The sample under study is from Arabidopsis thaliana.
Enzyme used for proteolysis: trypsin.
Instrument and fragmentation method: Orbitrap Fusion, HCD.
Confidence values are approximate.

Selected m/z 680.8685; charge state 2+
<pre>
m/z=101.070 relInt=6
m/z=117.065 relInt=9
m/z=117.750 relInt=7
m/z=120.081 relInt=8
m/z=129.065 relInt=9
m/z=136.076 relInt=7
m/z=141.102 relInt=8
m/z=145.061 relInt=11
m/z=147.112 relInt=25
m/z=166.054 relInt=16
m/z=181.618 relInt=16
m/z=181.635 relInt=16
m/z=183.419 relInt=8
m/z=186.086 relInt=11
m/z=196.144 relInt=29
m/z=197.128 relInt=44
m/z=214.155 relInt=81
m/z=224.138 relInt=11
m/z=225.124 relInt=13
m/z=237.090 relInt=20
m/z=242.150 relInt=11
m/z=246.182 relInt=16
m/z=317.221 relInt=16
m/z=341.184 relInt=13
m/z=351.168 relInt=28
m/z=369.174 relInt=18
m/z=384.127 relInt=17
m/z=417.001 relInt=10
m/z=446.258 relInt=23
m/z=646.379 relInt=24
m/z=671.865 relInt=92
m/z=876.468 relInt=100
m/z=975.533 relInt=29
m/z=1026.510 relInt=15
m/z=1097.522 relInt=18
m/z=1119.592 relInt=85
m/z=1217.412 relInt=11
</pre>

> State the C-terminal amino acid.
K = lysine.

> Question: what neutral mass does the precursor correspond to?
Result 1359.722 Da; calc: (m/z − 1.00728) × 2.

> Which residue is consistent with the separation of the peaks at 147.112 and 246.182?
The difference is 99.070, which corresponds to valine (V), residue mass 99.068.

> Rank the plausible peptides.
QIGSVTESIEAVK [0.99]

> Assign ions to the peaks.
101.070 -> a1, 117.065 -> int GS-CO, 145.061 -> int GS, 147.112 -> y1, 214.155 -> a2, 224.138 -> b2-H2O, 225.124 -> b2-NH3, 242.150 -> b2, 246.182 -> y2, 317.221 -> y3, 369.174 -> b4-NH3, 446.258 -> y4, 646.379 -> y6, 671.865 -> p-H2O^2, 876.468 -> y8, 975.533 -> y9, 1026.510 -> b10-H2O, 1119.592 -> y11

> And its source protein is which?
Bifunctional enolase 2/transcriptional activator (ENO2, P25696), residues 355 to 367; the same sequence is also encoded elsewhere (other genes: 2).